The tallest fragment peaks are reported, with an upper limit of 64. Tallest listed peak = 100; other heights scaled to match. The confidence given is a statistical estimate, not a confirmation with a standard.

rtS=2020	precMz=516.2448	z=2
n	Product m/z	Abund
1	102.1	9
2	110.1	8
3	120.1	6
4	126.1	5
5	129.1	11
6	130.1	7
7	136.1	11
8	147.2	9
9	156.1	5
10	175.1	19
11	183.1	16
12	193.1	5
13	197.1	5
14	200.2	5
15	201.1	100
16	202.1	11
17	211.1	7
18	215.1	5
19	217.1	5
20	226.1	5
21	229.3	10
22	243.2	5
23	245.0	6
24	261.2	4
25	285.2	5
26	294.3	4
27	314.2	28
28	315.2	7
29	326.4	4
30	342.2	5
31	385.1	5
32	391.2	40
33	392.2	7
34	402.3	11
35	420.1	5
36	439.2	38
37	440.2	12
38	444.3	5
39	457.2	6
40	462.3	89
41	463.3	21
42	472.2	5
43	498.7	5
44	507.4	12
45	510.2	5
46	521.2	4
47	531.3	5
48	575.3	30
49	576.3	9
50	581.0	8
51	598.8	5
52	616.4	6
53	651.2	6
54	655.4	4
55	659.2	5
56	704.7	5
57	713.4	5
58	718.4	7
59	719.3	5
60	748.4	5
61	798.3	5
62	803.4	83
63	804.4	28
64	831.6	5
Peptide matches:
1. EVC[+125.0477]LASER	near certain
Calculated mass: 1030.4753 Da | Intensity explained: 65% | Backbone bonds with an ion: 5 of 7 | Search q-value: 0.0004 | Protein: DNA mismatch repair protein Msh6 (MSH6, P52701) | Position in protein: 1335-1342 | Taxon: Homo sapiens | Precursor neutral mass: 1030.475 Da
Peaks accounted for: 175.1 -> y1 +R, 391.2 -> y3 +SE, 462.3 -> y4 +A, 575.3 -> y5 +L, 803.4 -> y6 +C[+125.0477], 402.3 -> y6++, 229.3 -> b2 +EV, 457.2 -> b3 +C[+125.0477], 444.3 -> y4-H2O, 211.1 -> b2-H2O, 439.2 -> b3-H2O, 102.1 -> a1, 201.1 -> a2, 507.4 -> precursor-H2O++, 392.2 -> y3 13C, 440.2 -> b3-H2O 13C, 463.3 -> y4 13C, 576.3 -> y5 13C, 804.4 -> y6 13C

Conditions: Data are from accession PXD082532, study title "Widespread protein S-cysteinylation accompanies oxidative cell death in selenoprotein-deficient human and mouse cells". The study's record names Homo sapiens and Mus musculus. Conditions of this sample: extract: in-gel tryptic digest. For digestion, trypsin was used. The mass spectrometer used was Orbitrap Fusion Lumos, with HCD as the fragmentation method. MS2 resolution: low (0.5 m/z tolerance).